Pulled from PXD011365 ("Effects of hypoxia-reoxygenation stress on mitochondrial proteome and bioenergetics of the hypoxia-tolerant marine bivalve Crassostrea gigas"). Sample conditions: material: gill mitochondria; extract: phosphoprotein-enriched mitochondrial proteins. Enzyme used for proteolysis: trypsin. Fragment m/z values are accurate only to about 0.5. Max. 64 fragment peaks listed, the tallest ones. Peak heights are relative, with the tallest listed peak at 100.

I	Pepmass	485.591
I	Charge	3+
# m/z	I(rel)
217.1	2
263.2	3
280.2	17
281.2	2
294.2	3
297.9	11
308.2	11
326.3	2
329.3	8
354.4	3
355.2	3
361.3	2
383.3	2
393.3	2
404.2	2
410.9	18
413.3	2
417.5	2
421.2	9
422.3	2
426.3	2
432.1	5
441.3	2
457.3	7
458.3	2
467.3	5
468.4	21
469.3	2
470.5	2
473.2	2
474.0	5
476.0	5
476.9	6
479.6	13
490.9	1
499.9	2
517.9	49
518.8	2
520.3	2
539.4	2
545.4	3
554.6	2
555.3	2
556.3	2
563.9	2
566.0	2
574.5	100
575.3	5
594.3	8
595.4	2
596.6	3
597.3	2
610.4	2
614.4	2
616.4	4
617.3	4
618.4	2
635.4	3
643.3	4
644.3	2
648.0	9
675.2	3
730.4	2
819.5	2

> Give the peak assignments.
- y3+ +PGR, 329.3
- y4+ +Q, 457.3
- y5+ +H, 594.3
- y5++, 297.9
- y6++ +I, 354.4
- y7++ +L, 410.9
- y8++ +D, 468.4
- y9++ +V, 517.9
- y10++ +I, 574.5
- y11++ +F, 648.0
- b2+ +C[+57.0215]F, 308.2
- b3+ +I, 421.2
- b5+ +VD, 635.4
- b9++, 563.9
- b5-H2O+, 617.3
- b6-H2O+, 730.4
- a2+, 280.2
- p-H2O+++, 479.6
- b3+ iso1, 422.3
- y4+ iso1, 458.3
- y5+ iso1, 595.4
- b5-H2O+ iso1, 618.4

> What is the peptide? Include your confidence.
#1 C[+57.0215]FIVDLIHQPGR [99%]

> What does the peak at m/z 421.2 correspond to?
That's b3+ at m/z 421.2, in other words the first 3 residues (CFI), charge 1+.

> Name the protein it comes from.
EDR1/CTR1/ARMC3-like peptidase-like domain-containing protein (A0A8W8L5Q7), residues 878 to 889 (other genes whose proteins hold it: 4).

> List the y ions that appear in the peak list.
y3, y4, y5, y6, y7, y8, y9, y10 and y11.

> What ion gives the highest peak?
Assignment for m/z 574.5: y10++, i.e. the last 10 residues (IVDLIHQPGR), charge 2+.